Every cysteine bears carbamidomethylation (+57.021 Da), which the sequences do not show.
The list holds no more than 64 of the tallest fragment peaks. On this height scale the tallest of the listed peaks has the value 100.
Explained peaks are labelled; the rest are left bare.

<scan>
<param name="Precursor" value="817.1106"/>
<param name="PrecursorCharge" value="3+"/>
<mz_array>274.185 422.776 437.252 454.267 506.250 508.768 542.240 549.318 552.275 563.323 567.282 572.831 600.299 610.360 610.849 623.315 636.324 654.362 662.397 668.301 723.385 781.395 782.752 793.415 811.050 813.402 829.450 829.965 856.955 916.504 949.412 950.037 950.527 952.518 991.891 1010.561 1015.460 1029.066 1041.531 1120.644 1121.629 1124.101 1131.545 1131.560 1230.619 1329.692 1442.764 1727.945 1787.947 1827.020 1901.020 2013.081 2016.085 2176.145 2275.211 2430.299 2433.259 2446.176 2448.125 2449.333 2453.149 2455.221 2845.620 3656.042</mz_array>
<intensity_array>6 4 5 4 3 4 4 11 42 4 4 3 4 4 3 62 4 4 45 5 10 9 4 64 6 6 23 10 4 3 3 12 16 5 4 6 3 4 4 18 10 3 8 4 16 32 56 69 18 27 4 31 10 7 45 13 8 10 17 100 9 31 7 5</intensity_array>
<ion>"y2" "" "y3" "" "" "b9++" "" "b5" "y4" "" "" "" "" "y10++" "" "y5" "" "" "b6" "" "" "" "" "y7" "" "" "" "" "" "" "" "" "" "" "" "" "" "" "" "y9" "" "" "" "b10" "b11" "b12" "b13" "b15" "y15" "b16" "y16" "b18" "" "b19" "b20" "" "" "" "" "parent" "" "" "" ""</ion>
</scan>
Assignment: AHQLVLPPCDVVIK[hydroxyisobutyryl]AVADYVR
Estimated probability: 0.90
Runners-up: nothing close
Explained intensity: 68% | Precursor neutral mass: 2448.310 Da

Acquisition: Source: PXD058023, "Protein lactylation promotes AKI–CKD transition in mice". The material is from Mus musculus. Recorded for this sample: material: kidney. The enzyme used for digestion was trypsin. Tandem mass spectra were obtained on timsTOF Pro. Fragment peaks have been charge-reduced to 1+ wherever their charge could be determined.